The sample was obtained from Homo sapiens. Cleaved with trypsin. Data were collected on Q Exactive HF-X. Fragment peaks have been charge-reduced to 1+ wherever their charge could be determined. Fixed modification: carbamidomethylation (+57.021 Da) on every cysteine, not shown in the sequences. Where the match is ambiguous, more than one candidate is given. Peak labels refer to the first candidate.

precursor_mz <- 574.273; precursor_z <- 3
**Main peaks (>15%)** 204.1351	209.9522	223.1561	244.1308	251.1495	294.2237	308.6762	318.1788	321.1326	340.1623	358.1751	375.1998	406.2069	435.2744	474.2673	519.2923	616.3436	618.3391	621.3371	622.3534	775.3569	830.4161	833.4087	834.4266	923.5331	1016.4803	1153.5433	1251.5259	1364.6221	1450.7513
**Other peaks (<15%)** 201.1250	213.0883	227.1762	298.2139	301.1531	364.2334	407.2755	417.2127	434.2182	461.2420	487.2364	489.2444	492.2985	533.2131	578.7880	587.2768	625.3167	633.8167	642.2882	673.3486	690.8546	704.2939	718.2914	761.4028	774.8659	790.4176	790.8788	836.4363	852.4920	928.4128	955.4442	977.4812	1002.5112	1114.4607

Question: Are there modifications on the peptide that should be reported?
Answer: Yes, this peptide has phosphorylation on S9.

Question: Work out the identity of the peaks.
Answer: 204.1351 -> y2, 318.1788 -> y3, 375.1998 -> y4, 474.2673 -> y5, 621.3371 -> y6, 417.2127 -> y8^2+, 1114.4607 -> y11, 1251.5259 -> y12, 774.8659 -> y15^2+, 244.1308 -> b3, 301.1531 -> y3-NH3, 358.1751 -> y4-NH3, 1016.4803 -> y11-H3PO4, 1153.5433 -> y12-H3PO4, 633.8167 -> y13-H3PO4^2+, 1450.7513 -> y15-H3PO4, 761.4028 -> y16-H3PO4^2+, 790.4176 -> b9-H3PO4, 1002.5112 -> b11-H3PO4, 213.0883 -> internal PD, 223.1561 -> internal LH-CO, 227.1762 -> internal IL, 251.1495 -> internal LH, 298.2139 -> internal AIL, 364.2334 -> internal ILH, 435.2744 -> internal AILH

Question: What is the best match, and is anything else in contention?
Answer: TAAILHGGS[Phospho]PDFVGNGK 0.99

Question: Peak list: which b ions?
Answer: b3.

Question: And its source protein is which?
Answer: eIF-2-alpha kinase GCN2 (EIF2AK4, Q9P2K8), residues 222 to 238.